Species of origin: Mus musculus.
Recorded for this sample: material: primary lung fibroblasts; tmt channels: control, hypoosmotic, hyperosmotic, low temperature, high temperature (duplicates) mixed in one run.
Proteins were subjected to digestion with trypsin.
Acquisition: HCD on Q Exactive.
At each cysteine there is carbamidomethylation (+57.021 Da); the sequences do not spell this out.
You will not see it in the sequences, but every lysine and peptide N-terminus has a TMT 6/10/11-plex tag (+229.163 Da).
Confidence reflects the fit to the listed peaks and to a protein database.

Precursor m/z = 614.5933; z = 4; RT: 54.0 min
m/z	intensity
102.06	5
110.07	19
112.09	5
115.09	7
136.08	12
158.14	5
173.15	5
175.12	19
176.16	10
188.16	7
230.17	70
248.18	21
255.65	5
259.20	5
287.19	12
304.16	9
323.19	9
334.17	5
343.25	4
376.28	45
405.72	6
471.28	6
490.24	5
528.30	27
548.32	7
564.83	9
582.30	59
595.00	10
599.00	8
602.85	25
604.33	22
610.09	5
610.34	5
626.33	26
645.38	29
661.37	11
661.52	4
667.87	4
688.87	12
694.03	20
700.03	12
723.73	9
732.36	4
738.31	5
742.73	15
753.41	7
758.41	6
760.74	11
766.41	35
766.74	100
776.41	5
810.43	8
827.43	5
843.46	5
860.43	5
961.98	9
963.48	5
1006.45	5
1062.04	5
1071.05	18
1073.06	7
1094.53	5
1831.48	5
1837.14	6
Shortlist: not identified
Neutral mass: 2454.344 Da